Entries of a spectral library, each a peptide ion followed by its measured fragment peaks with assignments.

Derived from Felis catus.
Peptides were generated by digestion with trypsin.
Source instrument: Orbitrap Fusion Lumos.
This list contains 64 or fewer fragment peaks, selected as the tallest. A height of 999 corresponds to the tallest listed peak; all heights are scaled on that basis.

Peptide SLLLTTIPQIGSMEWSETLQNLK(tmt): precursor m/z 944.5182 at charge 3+
x=110.071 y=76
x=159.092 y=168 "immonium W"
x=173.128 y=140 "a2"
x=183.113 y=85 "b2-H2O"
x=197.128 y=81
x=201.123 y=318 "b2"
x=226.118 y=466
x=227.102 y=108
x=230.170 y=466 "intact tag"
x=280.165 y=95
x=284.161 y=91
x=296.197 y=126 "b3-H2O"
x=314.207 y=458 "b3"
x=339.203 y=239 "internal IPQ"
x=376.276 y=690 "y1"
x=397.245 y=134
x=427.291 y=183 "b4"
x=433.297 y=131
x=480.281 y=95
x=489.360 y=281 "y2"
x=498.292 y=97
x=510.327 y=100 "b5-H2O"
x=534.344 y=259
x=575.353 y=86
x=590.283 y=279
x=593.366 y=269
x=603.403 y=530 "y3"
x=611.376 y=126 "b6-H2O"
x=614.297 y=120 "internal PQIGSM"
x=644.321 y=89
x=647.431 y=151
x=649.819 y=76
x=663.818 y=274
x=712.697 y=78
x=713.350 y=243
x=714.435 y=139 "y4-NH3"
x=731.461 y=568 "y4"
x=743.338 y=158
x=754.870 y=164
x=763.877 y=157
x=789.377 y=111
x=789.885 y=148
x=794.497 y=119
x=794.957 y=78
x=798.387 y=263
x=807.392 y=150
x=807.894 y=206
x=831.441 y=83
x=844.545 y=220 "y5"
x=870.417 y=76
x=901.032 y=81
x=920.439 y=999
x=929.424 y=77
x=976.980 y=287
x=1026.512 y=107
x=1045.547 y=152 "y16++"
x=1063.602 y=190
x=1074.639 y=154 "y7"
x=1099.117 y=77
x=1161.667 y=357 "y8"
x=1228.522 y=113
x=1236.671 y=136
x=1347.750 y=155 "y9"
x=1401.901 y=78
Reliability: almost certain, 99%

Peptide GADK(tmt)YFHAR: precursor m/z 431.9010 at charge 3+
x=101.071 y=257 "a2"
x=110.071 y=289 "immonium H"
x=120.081 y=299 "immonium F"
x=135.198 y=37
x=135.446 y=38
x=136.076 y=814 "immonium Y"
x=138.755 y=37
x=143.271 y=39
x=143.333 y=53
x=155.081 y=96
x=165.093 y=39
x=172.108 y=39
x=172.646 y=52
x=173.142 y=46
x=175.119 y=350 "y1"
x=181.236 y=39
x=183.076 y=142
x=192.111 y=152 "y3++"
x=196.746 y=39
x=201.066 y=42
x=209.103 y=105 "internal HA"
x=227.024 y=45
x=229.130 y=59 "y2-NH3"
x=229.167 y=52
x=230.170 y=999 "intact tag"
x=230.182 y=68
x=244.093 y=70 "b3"
x=246.156 y=188 "y2"
x=247.171 y=56
x=264.723 y=46
x=285.136 y=135 "internal FH"
x=297.119 y=91
x=313.245 y=74
x=330.270 y=169
x=362.027 y=59
x=366.188 y=128 "y3-NH3"
x=376.276 y=161
x=383.215 y=487 "y3"
x=386.258 y=50
x=394.803 y=47
x=423.030 y=50
x=445.300 y=54 "internal DK(tmt)-CO"
x=448.199 y=66 "internal YFH"
x=472.513 y=49
x=473.292 y=247 "internal DK(tmt)"
x=489.358 y=72
x=490.319 y=64
x=525.807 y=205 "y6++"
x=530.284 y=474 "y4"
x=544.330 y=66 "internal ADK(tmt)"
x=558.183 y=52
x=580.339 y=46
x=583.323 y=95 "y7++"
x=601.350 y=273 "b4"
x=628.232 y=51
x=633.074 y=56
x=693.346 y=311 "y5"
x=764.413 y=62 "b5"
x=879.451 y=56
x=893.476 y=75 "b6-H2O"
x=1008.502 y=73
x=1045.286 y=54
x=1147.061 y=59
x=1173.805 y=50
Reliability: almost certain, 99%

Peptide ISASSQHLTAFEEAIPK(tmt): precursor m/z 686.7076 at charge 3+
x=102.055 y=50 "immonium E"
x=109.480 y=17
x=110.071 y=23 "immonium H"
x=112.937 y=15
x=118.524 y=15
x=120.080 y=80 "immonium F"
x=123.854 y=17
x=138.178 y=16
x=175.118 y=29
x=180.101 y=29
x=183.111 y=22 "b2-H2O"
x=217.137 y=28
x=220.864 y=26
x=230.170 y=154 "intact tag"
x=233.212 y=21
x=237.167 y=120 "y2++"
x=259.092 y=59 "internal EE"
x=277.118 y=34 "internal FE"
x=313.244 y=24
x=320.286 y=23
x=330.129 y=26 "internal EEA"
x=376.276 y=194 "y1"
x=406.160 y=30 "internal FEE"
x=449.627 y=23
x=472.327 y=30
x=473.328 y=999 "y2"
x=505.320 y=29
x=515.280 y=76
x=586.415 y=39 "y3"
x=619.843 y=32
x=633.393 y=26
x=653.884 y=178
x=654.887 y=999
x=681.463 y=25
x=683.344 y=32 "a7"
x=692.329 y=30 "b13-H2O++"
x=711.343 y=67 "b7"
x=713.473 y=30
x=824.418 y=41 "b8"
x=883.416 y=41
x=907.453 y=33 "b9-H2O"
x=925.467 y=56 "b9"
x=978.498 y=59 "b10-H2O"
x=996.514 y=90 "b10"
x=1104.195 y=26
x=1118.835 y=26
x=1143.582 y=89 "b11"
x=1152.638 y=72
x=1154.636 y=30
x=1159.529 y=60
x=1201.547 y=44
x=1272.617 y=63 "b12"
x=1401.668 y=46 "b13"
x=1472.698 y=59 "b14"
Reliability: almost certain, 99%

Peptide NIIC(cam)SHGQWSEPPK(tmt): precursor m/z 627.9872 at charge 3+
x=110.071 y=54 "immonium H"
x=136.075 y=185
x=141.102 y=46
x=155.118 y=35
x=157.133 y=410
x=159.091 y=129 "immonium W"
x=175.118 y=107
x=178.237 y=95
x=183.112 y=85
x=185.128 y=182
x=193.097 y=108
x=200.139 y=445 "a2"
x=221.091 y=66
x=225.098 y=32
x=227.103 y=31
x=228.134 y=137 "b2"
x=230.170 y=164 "intact tag"
x=237.168 y=125 "y2++"
x=242.150 y=159
x=249.160 y=32
x=285.694 y=309 "y3++"
x=292.699 y=33
x=303.178 y=33
x=334.177 y=61
x=341.218 y=52 "b3"
x=376.275 y=399 "y1"
x=377.219 y=81
x=385.128 y=38 "internal C(cam)SH"
x=405.213 y=55
x=473.292 y=54
x=473.328 y=630 "y2"
x=503.303 y=45
x=523.262 y=140
x=570.210 y=50
x=570.381 y=573 "y3"
x=572.260 y=34
x=596.351 y=50
x=624.310 y=164
x=681.415 y=48 "y4-H2O"
x=683.292 y=77
x=699.425 y=40 "y4"
x=721.325 y=57
x=738.352 y=533
x=746.426 y=61
x=777.353 y=58
x=782.360 y=42 "b7"
x=786.453 y=40 "y5"
x=802.703 y=32
x=825.881 y=117
x=827.916 y=35 "y12++"
x=834.411 y=71
x=851.436 y=509
x=862.974 y=47
x=863.992 y=57
x=903.915 y=31
x=910.417 y=63 "b8"
x=938.398 y=46
x=972.535 y=45 "y6"
x=1014.500 y=141
x=1036.456 y=34
x=1054.497 y=74
x=1067.435 y=43
x=1071.520 y=999
x=1100.602 y=32 "y7"
Reliability: almost certain, 99%

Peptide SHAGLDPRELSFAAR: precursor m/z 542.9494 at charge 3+
x=102.055 y=25 "immonium E"
x=110.071 y=55 "immonium H"
x=120.080 y=42 "immonium F"
x=136.075 y=29
x=147.112 y=61
x=158.092 y=24 "y1-NH3"
x=167.093 y=31
x=175.118 y=72 "y1"
x=178.239 y=25
x=197.102 y=23 "a2"
x=199.180 y=34
x=208.071 y=44
x=225.098 y=191 "b2"
x=230.170 y=102
x=233.652 y=27
x=244.093 y=22
x=246.181 y=50
x=284.176 y=22
x=296.135 y=54 "b3"
x=298.173 y=80
x=329.238 y=42
x=340.717 y=22
x=354.715 y=35
x=357.176 y=23 "internal AGLD"
x=376.276 y=84
x=379.212 y=24
x=411.736 y=84
x=433.297 y=211
x=462.256 y=25
x=466.296 y=59
x=476.258 y=79
x=494.234 y=34
x=504.334 y=30
x=510.816 y=127
x=514.786 y=23 "y9-H2O++"
x=515.279 y=51 "y9-NH3++"
x=523.790 y=999 "y9++"
x=532.266 y=22
x=546.380 y=93
x=551.292 y=23 "y5"
x=572.359 y=56
x=581.265 y=63 "b6"
x=595.341 y=56
x=605.382 y=28
x=660.369 y=27
x=664.376 y=39 "y6"
x=675.422 y=45
x=701.874 y=81 "y13++"
x=708.427 y=28
x=726.433 y=203
x=730.385 y=27 "internal PRELSF"
x=757.420 y=42
x=773.427 y=20
x=793.418 y=65 "y7"
x=801.422 y=35
x=811.521 y=58
x=822.468 y=25
x=839.517 y=143
x=844.467 y=30
x=858.464 y=41
x=872.458 y=34
x=927.554 y=37
x=932.499 y=24 "y8-NH3"
x=938.584 y=64
Reliability: almost certain, 99%